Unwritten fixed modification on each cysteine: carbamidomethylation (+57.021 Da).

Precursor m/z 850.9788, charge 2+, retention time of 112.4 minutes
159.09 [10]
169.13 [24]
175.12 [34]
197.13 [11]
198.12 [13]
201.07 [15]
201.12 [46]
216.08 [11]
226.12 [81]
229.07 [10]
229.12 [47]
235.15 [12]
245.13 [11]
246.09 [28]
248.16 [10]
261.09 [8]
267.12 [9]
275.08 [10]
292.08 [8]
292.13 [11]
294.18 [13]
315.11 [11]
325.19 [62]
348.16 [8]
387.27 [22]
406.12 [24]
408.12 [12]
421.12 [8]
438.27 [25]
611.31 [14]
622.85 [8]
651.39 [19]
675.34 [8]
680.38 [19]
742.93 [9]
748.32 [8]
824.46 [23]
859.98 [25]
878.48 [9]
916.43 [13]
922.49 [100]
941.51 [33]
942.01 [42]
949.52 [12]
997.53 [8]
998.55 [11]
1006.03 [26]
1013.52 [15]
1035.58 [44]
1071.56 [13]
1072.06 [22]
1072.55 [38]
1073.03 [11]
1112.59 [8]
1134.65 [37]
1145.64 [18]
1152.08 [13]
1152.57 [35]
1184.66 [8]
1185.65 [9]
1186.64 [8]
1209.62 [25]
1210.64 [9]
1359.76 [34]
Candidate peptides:
1. DLLPQVLPTIYAETK	99%
Monoisotopic mass: 1699.9396 Da
Precursor error: +2.0 ppm
Backbone bonds with an ion: 7 of 14
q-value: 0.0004
Source protein: TATA-binding protein interacting (TIP20) domain-containing protein (A0A8R2GDZ6)
Residues the ladder does not order: D1-L2, P4-Q5, P8-I10, Y11-E13, T14-K15
Fragment matches:
y2 248.16
y5 611.31
y8 922.49
y9 1035.58
y10 1134.65
y12 1359.76
y12++ 680.38
b2 229.12
y11-H2O++ 622.85
a2 201.12
int PQV 325.19
int LPQV 438.27
int PTIYAE 675.34

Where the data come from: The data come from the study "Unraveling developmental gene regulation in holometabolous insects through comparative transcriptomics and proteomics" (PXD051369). Taxon: Bombyx mori. The sample: material: whole animal; time: pupa, day 3 post-pupation; stage: pupa. The protease here was trypsin. Tandem mass spectra were obtained on Orbitrap Exploris 480 by means of HCD fragmentation.